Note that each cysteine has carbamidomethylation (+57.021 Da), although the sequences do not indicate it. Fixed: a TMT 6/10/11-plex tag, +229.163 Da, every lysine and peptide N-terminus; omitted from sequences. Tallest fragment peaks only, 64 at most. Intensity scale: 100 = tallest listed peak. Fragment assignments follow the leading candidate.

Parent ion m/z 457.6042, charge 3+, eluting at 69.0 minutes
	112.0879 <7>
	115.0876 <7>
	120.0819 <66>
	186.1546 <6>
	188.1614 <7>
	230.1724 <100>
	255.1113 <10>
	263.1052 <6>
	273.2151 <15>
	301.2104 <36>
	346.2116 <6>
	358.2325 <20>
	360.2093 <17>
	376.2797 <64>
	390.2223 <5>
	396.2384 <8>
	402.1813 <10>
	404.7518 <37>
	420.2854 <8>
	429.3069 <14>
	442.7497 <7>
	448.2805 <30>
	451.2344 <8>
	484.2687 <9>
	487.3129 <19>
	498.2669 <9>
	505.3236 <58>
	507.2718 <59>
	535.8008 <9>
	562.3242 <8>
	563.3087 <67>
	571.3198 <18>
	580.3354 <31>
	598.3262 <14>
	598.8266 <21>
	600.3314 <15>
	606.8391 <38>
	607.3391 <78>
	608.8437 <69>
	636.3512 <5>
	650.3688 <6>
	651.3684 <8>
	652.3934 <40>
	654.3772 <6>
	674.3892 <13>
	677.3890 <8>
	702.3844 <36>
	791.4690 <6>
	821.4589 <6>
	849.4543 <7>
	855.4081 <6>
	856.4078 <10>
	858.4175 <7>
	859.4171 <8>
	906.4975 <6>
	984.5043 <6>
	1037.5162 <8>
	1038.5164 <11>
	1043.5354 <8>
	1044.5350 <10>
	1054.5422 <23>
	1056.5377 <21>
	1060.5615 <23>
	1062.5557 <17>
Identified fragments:
* 230.1724 = tag ion
* 563.3087 = b3
* 120.0819 = F immonium
* 376.2797 = y1
* 505.3236 = y2
* 652.3934 = y3
* 404.7518 = y4^2+
* 301.2104 = b1
* 702.3844 = b4-NH3
* 448.2805 = b2
* 487.3129 = y2-H2O
* 360.2093 = b4^2+
* 273.2151 = a1
* 498.2669 = b6^2+
* 535.8008 = y6^2+
* 420.2854 = a2
* 396.2384 = y4-NH3^2+
* 849.4543 = b5-NH3
* 112.0879 = R-NH3 immonium
* 906.4975 = y5-NH3
* 263.1052 = internal-FD
* 791.4690 = y4-NH3
Proposed sequence: AFDRFEK, 0.99
Modifications: only the fixed ones; Elemental formula: C58[13C]8H101N13[15N]2O16; Error: +10.8 ppm; Explained intensity: 49%; Bonds covered: 6 of 6; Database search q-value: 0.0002; From protein: Basic membrane lipoprotein (Dhaf_2259, B8FSS9); Position in protein: 336-342; Organism: Desulfitobacterium hafniense; Order taken from the database: none

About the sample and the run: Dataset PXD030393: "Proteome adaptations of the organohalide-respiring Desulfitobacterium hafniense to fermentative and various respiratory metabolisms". Species of origin: Desulfitobacterium hafniense DCB-2. Conditions of this sample: strain: DCB-2; material: cells; extract: OFF-Gel peptide fraction; fraction: 07. Peptides were generated by digestion with trypsin. Instrument used: Orbitrap Fusion Lumos. Fragmentation used: HCD.